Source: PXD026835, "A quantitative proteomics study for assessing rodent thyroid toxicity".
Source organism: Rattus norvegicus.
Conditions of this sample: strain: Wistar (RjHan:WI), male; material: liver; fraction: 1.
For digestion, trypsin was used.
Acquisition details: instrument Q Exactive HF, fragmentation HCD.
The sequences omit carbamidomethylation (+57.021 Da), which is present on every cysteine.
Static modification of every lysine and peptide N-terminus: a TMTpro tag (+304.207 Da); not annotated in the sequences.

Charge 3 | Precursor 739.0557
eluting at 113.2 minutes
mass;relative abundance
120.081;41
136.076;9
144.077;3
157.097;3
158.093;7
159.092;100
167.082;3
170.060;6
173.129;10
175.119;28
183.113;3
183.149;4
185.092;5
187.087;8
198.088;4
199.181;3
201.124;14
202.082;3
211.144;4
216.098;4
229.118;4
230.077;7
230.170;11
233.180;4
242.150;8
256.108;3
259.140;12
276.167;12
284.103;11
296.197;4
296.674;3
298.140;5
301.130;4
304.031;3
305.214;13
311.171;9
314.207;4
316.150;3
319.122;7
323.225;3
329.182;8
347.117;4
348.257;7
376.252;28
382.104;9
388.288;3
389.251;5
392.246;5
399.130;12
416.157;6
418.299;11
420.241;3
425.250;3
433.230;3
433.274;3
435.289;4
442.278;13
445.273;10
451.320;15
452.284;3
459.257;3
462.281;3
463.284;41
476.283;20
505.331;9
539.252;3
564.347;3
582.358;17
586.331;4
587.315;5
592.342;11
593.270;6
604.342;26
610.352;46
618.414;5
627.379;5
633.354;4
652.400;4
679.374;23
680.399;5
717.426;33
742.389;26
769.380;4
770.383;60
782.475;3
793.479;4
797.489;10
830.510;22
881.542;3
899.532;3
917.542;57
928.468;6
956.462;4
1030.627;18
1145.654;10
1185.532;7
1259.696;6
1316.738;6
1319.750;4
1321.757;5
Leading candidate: ASFCWNDLSLLQSITR [confident, 99%]
Molecular formula: C92[13C]7H156N24[15N]2O29S
Calculated monoisotopic mass: 2214.1428 Da
Precursor error: +1.1 ppm
Intensity explained: 74%
From protein: 2-Hydroxyacid oxidase 2 (Hao2, Q07523)
Residues: 203-218
Protein's organism: Rattus norvegicus
Observed mass: 2214.145 Da
Labelled peaks: 175.119 (y1+ +R); 276.167 (y2+ +T); 389.251 (y3+ +I); 476.283 (y4+ +S); 604.342 (y5+ +Q); 717.426 (y6+ +L); 830.510 (y7+ +L); 917.542 (y8+ +S); 1030.627 (y9+ +L); 1145.654 (y10+ +D); 1259.696 (y11+ +N); 376.252 (b1+ +A); 463.284 (b2+ +S); 610.352 (b3+ +F); 770.383 (b4+ +C); 956.462 (b5+ +W); 1185.532 (b7+ +ND); 158.093 (y1-NH3+); 259.140 (y2-NH3+); 459.257 (y4-NH3+); 586.331 (y5-H2O+); 587.315 (y5-NH3+); 899.532 (y8-H2O+); 445.273 (b2-H2O+); 592.342 (b3-H2O+); 348.257 (a1+); 435.289 (a2+); 582.358 (a3+); 742.389 (a4+); 928.468 (a5+); 173.129 (int LS-CO); 183.113 (int LS-H2O); 198.088 (int QS-H2O); 201.124 (int LS); 202.082 (int ND-CO); 216.098 (int QS); 229.118 (int DL); 230.077 (int ND); 242.150 (int LQ); 296.197 (int LSL-H2O); 298.140 (int DLS-H2O); 301.130 (int WN); 311.171 (int LQS-H2O); 314.207 (int LSL); 316.150 (int DLS); 319.122 (int CW-CO); 329.182 (int LQS); 347.117 (int CW); 416.157 (int WND); 120.081 (imm(F)); 159.092 (imm(W)); 305.214 (intact tag)